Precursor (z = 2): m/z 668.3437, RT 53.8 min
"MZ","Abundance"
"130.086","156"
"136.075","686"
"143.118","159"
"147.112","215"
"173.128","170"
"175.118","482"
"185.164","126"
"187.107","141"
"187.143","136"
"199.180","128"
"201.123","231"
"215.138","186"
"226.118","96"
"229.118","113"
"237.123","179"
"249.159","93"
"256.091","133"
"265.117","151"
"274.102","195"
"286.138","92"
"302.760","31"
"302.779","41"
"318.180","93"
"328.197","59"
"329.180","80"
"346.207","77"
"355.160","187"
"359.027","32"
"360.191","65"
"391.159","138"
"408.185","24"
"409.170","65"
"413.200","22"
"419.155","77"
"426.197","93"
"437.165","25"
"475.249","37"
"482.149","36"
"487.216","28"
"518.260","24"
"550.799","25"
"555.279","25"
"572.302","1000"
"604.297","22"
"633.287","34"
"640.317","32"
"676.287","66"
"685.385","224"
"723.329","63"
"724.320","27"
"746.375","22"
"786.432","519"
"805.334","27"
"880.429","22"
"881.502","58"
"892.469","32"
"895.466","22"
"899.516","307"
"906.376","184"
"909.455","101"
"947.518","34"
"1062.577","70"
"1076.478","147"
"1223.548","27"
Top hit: GDTYLTLPEQAK, 99%
Mods: none
Calculated mass: 1334.6718 Da
Explained intensity: 64%
Observed mass: 1334.673 Da
Order not shown by the fragments: G1-T3, Q10-A11
Annotated peaks:
147.112,y1
346.207,y3
475.249,y4
572.302,y5
685.385,y6
786.432,y7
899.516,y8
1062.577,y9
274.102,b3
437.165,b4
130.086,y1-NH3
201.123,y2-NH3
328.197,y3-H2O
329.180,y3-NH3
555.279,y5-NH3
881.502,y8-H2O
256.091,b3-H2O
419.155,b4-H2O
633.287,b6-H2O
746.375,b7-H2O
409.170,a4
187.143,internal LT-CO
215.138,internal LT
237.123,internal TY-CO
265.117,internal TY
355.160,internal PEQ
426.197,internal PEQA
136.075,imm Y

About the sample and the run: Proteins were subjected to digestion with trypsin. For these measurements the instrument was Q Exactive.